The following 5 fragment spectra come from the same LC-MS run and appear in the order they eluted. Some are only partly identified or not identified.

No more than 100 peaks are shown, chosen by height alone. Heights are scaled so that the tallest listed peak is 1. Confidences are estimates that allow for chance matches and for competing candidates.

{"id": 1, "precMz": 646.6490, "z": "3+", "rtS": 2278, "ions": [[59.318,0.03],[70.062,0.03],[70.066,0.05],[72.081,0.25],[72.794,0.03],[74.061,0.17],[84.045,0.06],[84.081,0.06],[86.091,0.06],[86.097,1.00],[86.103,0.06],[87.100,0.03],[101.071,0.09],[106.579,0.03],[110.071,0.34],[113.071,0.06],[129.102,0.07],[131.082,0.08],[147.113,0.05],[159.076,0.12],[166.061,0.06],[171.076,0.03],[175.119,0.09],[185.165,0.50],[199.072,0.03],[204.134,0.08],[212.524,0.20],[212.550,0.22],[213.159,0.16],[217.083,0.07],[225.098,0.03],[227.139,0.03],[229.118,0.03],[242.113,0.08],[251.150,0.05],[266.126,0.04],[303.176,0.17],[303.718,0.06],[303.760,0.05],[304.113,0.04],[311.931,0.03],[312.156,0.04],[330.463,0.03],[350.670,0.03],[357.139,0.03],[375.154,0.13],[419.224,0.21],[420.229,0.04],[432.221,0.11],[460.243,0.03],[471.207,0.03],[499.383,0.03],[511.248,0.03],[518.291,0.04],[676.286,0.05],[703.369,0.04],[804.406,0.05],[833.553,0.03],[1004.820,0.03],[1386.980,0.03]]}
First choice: LVADDRVDIHQEDEQR (probable)
Mass error: +0.7 ppm | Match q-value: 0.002
What each peak is:
72.081	immonium V
84.045	immonium E-18
86.097	immonium L/I
87.100	immonium L/I iso1
101.071	immonium Q
110.071	immonium H
175.119	y1
185.165	a2
213.159	b2
229.118	internal DI
251.150	internal IH
266.126	internal HQ
303.176	y2
432.221	y3
471.207	y7(2+)
676.286	y5

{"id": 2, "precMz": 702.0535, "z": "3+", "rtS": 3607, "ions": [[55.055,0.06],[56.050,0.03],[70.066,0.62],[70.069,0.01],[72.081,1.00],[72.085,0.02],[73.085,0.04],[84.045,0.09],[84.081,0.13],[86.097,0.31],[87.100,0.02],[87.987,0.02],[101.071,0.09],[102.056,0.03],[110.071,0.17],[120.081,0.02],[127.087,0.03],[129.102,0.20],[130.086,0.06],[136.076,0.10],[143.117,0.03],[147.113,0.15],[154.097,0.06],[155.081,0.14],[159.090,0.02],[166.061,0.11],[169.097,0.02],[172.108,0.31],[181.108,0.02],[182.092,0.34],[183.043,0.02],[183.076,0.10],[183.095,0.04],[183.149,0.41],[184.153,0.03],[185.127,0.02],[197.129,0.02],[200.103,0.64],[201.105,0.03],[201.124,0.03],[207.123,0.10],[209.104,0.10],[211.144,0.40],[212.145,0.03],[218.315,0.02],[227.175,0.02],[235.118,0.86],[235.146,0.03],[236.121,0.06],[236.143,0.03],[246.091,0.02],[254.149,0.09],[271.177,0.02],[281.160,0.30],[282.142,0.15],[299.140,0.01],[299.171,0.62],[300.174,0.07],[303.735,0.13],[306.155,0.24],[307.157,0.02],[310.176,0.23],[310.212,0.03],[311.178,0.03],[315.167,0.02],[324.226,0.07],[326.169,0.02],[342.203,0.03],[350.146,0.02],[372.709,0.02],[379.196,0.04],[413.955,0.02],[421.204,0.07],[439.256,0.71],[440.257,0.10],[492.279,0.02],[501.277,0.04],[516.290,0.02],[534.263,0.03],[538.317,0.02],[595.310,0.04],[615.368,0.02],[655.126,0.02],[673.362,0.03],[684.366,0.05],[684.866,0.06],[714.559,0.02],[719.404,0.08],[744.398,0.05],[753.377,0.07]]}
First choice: QAVPLLDPHAPIVGTGVEYK (probable)
Mass error: +1.1 ppm | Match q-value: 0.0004
What each peak is:
70.066	immonium P
72.081	immonium V
73.085	immonium V iso1
84.045	immonium E-18
84.081	immonium K-17
86.097	immonium L/I
87.100	immonium L/I iso1
101.071	a1
102.056	immonium E
110.071	immonium H
129.102	y1-18
130.086	y1-17
136.076	immonium Y
147.113	y1
169.097	internal AP
172.108	a2
181.108	internal HA-28
182.092	b2-18
183.076	b2-17
183.095	b2-18 iso1
183.149	internal PL-28
184.153	internal PL-28 iso1
197.129	internal VP
200.103	b2
201.105	b2 iso1
207.123	internal PH-28
209.104	internal HA
211.144	internal PL
212.145	internal PL iso1
227.175	internal LL
235.118	internal PH
236.121	internal PH iso1
271.177	a3
281.160	b3-18
282.142	b3-17
299.171	b3
300.174	b3 iso1
306.155	internal PHA
307.157	internal PHA iso1
310.176	y2
310.212	internal VPL
311.178	y2 iso1
315.167	internal VGTG
324.226	internal PLL
326.169	internal LDP
342.203	internal LLD
350.146	internal DPH
379.196	b4-17
421.204	y3-18
439.256	internal PLLD
440.257	internal PLLD iso1
492.279	b5-17
516.290	internal PHAPI
595.310	y5
673.362	internal PLLDPH
684.366	y13(2+)
684.866	y13(2+) iso1
719.404	b7-18
753.377	y7

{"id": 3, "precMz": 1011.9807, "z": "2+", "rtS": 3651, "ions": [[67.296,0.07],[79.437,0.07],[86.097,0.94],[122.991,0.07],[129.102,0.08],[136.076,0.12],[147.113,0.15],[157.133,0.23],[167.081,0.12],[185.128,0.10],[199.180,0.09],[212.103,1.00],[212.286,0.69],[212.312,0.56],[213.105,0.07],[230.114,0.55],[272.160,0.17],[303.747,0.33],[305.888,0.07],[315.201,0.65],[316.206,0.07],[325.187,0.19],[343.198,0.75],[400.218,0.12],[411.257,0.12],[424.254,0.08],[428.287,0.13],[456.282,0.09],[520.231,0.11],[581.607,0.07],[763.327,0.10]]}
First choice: ASAILGYDLNELDQDEEK (probable)
Mass error: +1.9 ppm | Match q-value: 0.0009
What each peak is:
86.097	immonium L/I
129.102	y1-18
136.076	immonium Y
147.113	y1
157.133	internal AI-28
185.128	internal AI
212.103	b3-18
213.105	b3-18 iso1
230.114	b3
272.160	internal SAI
315.201	a4
316.206	a4 iso1
325.187	b4-18
343.198	b4
428.287	a5
456.282	b5
520.231	y4

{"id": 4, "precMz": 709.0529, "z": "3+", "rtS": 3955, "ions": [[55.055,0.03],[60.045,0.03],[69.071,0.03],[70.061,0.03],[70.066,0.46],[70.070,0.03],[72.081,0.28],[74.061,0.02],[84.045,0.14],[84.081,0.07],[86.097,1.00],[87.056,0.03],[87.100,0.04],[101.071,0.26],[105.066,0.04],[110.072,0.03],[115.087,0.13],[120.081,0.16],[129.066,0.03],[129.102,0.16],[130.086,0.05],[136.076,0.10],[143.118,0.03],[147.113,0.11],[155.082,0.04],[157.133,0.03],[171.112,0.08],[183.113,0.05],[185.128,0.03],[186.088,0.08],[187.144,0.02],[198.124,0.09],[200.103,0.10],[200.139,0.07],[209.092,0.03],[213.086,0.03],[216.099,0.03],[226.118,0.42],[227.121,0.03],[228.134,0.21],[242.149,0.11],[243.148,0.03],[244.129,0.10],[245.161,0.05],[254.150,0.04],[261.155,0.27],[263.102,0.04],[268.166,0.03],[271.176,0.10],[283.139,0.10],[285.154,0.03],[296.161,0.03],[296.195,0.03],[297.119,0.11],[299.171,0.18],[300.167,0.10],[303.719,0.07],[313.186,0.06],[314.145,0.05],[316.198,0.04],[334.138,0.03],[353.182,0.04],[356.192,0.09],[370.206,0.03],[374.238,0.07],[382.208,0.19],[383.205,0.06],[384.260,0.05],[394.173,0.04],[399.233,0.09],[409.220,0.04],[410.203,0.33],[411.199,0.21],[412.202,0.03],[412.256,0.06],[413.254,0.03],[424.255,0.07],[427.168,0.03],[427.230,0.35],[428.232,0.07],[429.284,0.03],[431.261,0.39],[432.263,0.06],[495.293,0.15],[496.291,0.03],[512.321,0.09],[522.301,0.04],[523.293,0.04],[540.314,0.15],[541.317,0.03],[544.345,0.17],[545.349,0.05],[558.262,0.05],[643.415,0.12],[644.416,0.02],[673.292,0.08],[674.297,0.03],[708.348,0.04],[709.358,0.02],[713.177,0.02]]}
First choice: GGLQAIPQGQFDAAQVLGLNK (confident)
Mass error: +1.9 ppm | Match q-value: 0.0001
What each peak is:
70.066	immonium P
72.081	immonium V
74.061	y1(2+)
84.045	immonium Q-17
84.081	immonium K-17
86.097	immonium L/I
87.056	a2
87.100	immonium L/I iso1
101.071	immonium Q
120.081	immonium F
129.102	y1-18
130.086	y1-17
143.118	internal GL-28
147.113	y1
157.133	internal AI-28
171.112	internal GL
185.128	internal AI
186.088	internal QG
198.124	internal PQ-28
200.103	internal QA
200.139	a3
226.118	internal PQ
227.121	internal PQ iso1
228.134	b3
242.149	internal LQ
244.129	y2-17
261.155	y2
263.102	internal FD
283.139	internal PQG
285.154	internal GLN
299.171	internal GLQ
313.186	internal LQA
314.145	internal QGQ
334.138	internal FDA
356.192	b4
370.206	internal GLQA
374.238	y3
399.233	a5
409.220	b5-18
410.203	b5-17
411.199	internal PQGQ
412.202	internal PQGQ iso1
412.256	internal AQVL
427.230	b5
428.232	b5 iso1
431.261	y4
432.263	y4 iso1
512.321	a6
522.301	b6-18
523.293	b6-17
540.314	b6
541.317	b6 iso1
544.345	y5
545.349	y5 iso1
643.415	y6
644.416	y6 iso1
673.292	internal PQGQFD
674.297	internal PQGQFD iso1

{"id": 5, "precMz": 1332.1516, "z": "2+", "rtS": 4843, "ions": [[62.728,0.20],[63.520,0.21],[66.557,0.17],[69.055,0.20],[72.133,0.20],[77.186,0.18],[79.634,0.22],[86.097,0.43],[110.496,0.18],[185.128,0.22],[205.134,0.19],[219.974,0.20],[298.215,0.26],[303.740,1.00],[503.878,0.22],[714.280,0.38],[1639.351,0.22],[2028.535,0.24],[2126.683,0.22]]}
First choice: ALLFDEPTSALDPEM[Oxidation]IGDVLDVMR (unlikely); ALLFDEPTSALDPEMIGDVLDVM[Oxidation]R (unlikely)
Localization is not certain.
What each peak is (first sequence):
86.097	immonium L/I
185.128	b2
298.215	b3

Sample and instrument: Sample source (organism): Fructobacillus tropaeoli. Sample conditions: strain: CRL 2034; material: cell-free extract; medium: MRSf; time: 24 h growth; extract: size-exclusion chromatography selenium peak fraction, trypsin digest. Proteins were proteolysed with trypsin. Precursors were fragmented using HCD; instrument: Q Exactive HF.